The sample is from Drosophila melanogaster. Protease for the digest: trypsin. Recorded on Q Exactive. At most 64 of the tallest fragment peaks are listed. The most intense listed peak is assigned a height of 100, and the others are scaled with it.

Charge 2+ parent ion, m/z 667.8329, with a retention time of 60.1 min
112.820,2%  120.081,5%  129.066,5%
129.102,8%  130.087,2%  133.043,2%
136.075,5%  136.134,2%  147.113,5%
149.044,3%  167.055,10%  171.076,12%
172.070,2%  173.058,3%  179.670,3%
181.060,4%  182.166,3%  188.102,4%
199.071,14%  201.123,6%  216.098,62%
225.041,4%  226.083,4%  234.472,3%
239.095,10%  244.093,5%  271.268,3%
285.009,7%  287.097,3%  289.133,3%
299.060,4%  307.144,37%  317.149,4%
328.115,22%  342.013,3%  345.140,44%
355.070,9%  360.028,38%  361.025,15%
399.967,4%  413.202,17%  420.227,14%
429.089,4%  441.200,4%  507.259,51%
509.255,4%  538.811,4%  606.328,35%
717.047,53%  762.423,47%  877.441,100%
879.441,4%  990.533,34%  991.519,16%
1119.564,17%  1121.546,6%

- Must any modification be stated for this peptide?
  Yes, the peptide is modified: deamidation on N5 and carbamidomethylation on C11.

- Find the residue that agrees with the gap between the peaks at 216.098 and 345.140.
  A difference of 129.042 is observed; it matches glutamate (E), residue mass 129.043.

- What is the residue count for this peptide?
  A total of 12 residues.

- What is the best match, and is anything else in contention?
    TNELN(deam)GVVSLC(cam)K [0.99]

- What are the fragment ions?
  877.441 = y8; 216.098 = b2; 507.259 = y4; 762.423 = y7; 345.140 = b3; 307.144 = y2; 606.328 = y5; 990.533 = y9; 328.115 = b3-NH3; 1119.564 = y10; 420.227 = y3; 199.071 = b2-NH3; 129.102 = y1-H2O; 201.123 = int(SL); 244.093 = int(NE); 147.113 = y1; 226.083 = int(NE-H2O); 441.200 = b4-NH3; 317.149 = a3; 188.102 = a2; 289.133 = y2-H2O; 130.087 = y1-NH3; 133.043 = imm. C(cam)

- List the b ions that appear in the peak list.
  b2 and b3.

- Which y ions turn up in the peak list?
  y1, y2, y3, y4, y5, y7, y8, y9 and y10.

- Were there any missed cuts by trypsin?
  No missed sites.

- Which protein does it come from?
  Dynein axonemal heavy chain 2 (kl-2, Q5LJP0), residues 2299 to 2310 (shared; other genes: 1).